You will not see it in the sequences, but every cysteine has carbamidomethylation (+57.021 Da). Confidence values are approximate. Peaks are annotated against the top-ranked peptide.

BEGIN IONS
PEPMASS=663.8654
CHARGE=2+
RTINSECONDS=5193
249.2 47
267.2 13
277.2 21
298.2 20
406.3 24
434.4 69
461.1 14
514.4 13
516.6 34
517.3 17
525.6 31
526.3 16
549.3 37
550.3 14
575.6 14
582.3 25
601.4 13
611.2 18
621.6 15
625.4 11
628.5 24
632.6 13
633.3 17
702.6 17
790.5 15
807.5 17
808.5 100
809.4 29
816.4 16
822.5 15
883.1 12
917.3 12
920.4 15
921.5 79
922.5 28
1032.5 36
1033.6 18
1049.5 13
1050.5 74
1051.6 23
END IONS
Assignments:
434.4	y(3) +LR[Label:13C(6)15N(4)]K[Label:13C(6)15N(2)]
549.3	y(4) +D
808.5	y(6) +CV
921.5	y(7) +L
1050.5	y(8) +E
525.6	y(8)^2
582.3	y(9)^2 +L
277.2	b(2) +YL
406.3	b(3) +E
790.5	y(6)-H2O
249.2	a(2)
550.3	y(4) iso1
809.4	y(6) iso1
922.5	y(7) iso1
1051.6	y(8) iso1
Candidate sequences:
1. YLELCVDLR[Label:13C(6)15N(4)]K[Label:13C(6)15N(2)] | 99%
Modifications: a heavy SILAC label on R9 and a heavy SILAC label on K10 | Theoretical neutral mass: 1325.7132 Da | Precursor mass error: +2.3 ppm | Intensity explained: 59% | Organism: Homo sapiens

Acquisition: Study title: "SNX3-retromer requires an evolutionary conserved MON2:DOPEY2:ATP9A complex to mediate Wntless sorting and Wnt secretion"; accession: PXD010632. Species sampled: Homo sapiens. Experimental condition: strain: RPE-1; material: cell lysate; extract: GFP nanotrap immunoprecipitation; silac channels: GFP (light), GFP-SNX3 (medium), GFP-SNX12 (heavy). Digestion: trypsin. For these measurements the instrument was LTQ Orbitrap Velos and fragmentation was done by CID. The fragment scans are low resolution (about ±0.5 m/z).